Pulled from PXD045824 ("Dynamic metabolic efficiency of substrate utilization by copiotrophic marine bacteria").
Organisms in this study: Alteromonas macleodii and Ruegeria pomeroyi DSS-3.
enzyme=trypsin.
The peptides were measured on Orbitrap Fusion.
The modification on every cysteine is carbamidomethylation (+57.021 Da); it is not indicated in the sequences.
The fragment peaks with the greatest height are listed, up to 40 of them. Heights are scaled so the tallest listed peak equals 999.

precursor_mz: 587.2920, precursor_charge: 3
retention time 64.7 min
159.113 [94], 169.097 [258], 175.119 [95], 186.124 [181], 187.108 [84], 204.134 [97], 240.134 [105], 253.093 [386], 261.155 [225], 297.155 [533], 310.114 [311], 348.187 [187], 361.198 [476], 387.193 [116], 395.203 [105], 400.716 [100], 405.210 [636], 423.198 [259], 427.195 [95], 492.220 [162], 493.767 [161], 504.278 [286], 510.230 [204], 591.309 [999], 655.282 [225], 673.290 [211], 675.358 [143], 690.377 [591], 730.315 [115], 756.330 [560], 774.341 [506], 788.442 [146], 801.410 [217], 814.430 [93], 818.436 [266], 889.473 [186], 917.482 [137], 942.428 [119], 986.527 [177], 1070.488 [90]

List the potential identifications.
DHGLSYTPAQVSVGSGGK - 99%

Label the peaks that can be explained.
| m/z | ion |
|---|---|
| 204.134 | y2 |
| 261.155 | y3 |
| 348.187 | y4 |
| 405.210 | y5 |
| 504.278 | y6 |
| 591.309 | y7 |
| 690.377 | y8 |
| 818.436 | y9 |
| 889.473 | y10 |
| 986.527 | y11 |
| 493.767 | y11++ |
| 253.093 | b2 |
| 310.114 | b3 |
| 423.198 | b4 |
| 510.230 | b5 |
| 673.290 | b6 |
| 774.341 | b7 |
| 942.428 | b9 |
| 1070.488 | b10 |
| 186.124 | y2-H2O |
| 187.108 | y2-NH3 |
| 801.410 | y9-NH3 |
| 400.716 | y9-H2O++ |
| 492.220 | b5-H2O |
| 655.282 | b6-H2O |
| 756.330 | b7-H2O |
| 427.195 | b8-H2O++ |
| 395.203 | a4 |
| 169.097 | int(PA) |
| 297.155 | int(PAQ) |